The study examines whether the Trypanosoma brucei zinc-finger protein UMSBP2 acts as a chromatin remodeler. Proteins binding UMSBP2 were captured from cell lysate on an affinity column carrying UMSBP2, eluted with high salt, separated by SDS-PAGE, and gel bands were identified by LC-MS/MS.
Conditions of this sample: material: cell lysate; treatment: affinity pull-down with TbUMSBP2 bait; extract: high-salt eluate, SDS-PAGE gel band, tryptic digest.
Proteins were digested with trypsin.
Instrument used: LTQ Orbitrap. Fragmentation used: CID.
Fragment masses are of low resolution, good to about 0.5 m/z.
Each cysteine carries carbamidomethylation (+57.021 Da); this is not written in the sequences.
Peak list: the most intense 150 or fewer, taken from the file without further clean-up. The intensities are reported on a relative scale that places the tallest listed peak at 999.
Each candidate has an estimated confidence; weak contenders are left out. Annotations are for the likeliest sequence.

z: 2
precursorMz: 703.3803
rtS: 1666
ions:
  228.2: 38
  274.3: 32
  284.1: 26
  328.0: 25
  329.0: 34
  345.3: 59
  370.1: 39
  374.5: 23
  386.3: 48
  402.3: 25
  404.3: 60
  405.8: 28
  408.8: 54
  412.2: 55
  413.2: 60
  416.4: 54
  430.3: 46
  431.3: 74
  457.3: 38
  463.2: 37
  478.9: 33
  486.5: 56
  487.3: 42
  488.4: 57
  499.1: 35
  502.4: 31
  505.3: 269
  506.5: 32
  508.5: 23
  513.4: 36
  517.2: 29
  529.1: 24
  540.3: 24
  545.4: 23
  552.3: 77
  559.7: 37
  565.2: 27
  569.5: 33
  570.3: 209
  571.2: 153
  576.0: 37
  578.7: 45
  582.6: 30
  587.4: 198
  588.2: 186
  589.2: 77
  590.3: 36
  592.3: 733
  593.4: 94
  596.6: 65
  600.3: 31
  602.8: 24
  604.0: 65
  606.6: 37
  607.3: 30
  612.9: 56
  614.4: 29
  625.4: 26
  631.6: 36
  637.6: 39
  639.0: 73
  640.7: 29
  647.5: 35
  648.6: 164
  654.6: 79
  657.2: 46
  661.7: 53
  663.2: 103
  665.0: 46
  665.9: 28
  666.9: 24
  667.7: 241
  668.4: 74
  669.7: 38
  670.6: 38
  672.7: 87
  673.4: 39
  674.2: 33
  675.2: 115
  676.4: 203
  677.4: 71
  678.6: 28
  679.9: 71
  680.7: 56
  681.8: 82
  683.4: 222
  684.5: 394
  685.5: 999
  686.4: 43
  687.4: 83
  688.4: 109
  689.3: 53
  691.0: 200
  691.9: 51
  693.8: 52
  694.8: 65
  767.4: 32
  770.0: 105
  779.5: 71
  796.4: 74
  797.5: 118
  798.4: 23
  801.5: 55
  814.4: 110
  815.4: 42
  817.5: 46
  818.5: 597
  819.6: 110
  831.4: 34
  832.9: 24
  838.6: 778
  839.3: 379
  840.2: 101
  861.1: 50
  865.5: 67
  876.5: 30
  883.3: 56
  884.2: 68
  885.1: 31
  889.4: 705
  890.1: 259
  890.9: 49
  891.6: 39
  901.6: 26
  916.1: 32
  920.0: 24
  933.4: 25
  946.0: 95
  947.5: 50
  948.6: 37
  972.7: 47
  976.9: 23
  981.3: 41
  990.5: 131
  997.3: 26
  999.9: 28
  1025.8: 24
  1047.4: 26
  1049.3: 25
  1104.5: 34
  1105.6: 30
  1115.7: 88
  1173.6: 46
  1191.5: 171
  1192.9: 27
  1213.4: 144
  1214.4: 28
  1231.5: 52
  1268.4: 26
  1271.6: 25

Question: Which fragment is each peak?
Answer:
284.1 b3-H2O
505.3 y4
506.5 y4 13C
517.2 b5
570.3 b6-H2O
587.4 y11-H2O++
592.3 y5
593.4 y5 13C
683.4 b7-H2O
687.4 y6-H2O
796.4 b8-H2O
814.4 b8
815.4 b8 13C
818.5 y7
819.6 y7 13C
889.4 y8
990.5 y9
1173.6 y11-H2O
1191.5 y11
1231.5 b12

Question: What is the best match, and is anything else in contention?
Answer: ITSNTAILSCAVR (very high)